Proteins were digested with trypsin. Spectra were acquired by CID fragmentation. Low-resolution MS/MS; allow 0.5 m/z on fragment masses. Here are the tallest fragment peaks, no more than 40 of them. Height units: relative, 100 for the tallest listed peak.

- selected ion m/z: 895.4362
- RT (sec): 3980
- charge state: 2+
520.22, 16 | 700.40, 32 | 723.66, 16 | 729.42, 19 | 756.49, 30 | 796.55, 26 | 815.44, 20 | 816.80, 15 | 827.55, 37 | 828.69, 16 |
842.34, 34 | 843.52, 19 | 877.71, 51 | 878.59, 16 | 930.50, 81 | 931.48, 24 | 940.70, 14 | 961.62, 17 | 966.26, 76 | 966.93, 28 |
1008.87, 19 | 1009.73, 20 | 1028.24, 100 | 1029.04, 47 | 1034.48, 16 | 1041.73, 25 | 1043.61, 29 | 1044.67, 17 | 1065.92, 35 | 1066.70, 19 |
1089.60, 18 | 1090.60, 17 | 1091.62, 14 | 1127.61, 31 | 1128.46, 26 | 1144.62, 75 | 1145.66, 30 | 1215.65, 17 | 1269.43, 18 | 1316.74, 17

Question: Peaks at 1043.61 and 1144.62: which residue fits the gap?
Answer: The match is threonine (T): gap 101.01, residue mass 101.05.

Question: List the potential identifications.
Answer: YYFTATIDDPELVSR, probability 0.99

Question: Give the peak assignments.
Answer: {"y6": 700.40, "b6-H2O": 729.42, "y7": 815.44, "b7-H2O": 842.34, "b7-H2O M+1": 843.52, "y8": 930.50, "y8 M+1": 931.48, "y9": 1043.61, "y9 M+1": 1044.67, "y10-NH3": 1127.61, "y10-NH3 M+1": 1128.46, "y10": 1144.62, "y10 M+1": 1145.66, "y11": 1215.65, "y12": 1316.74}

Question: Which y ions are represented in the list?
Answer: y6, y7, y8, y9, y10, y11 and y12.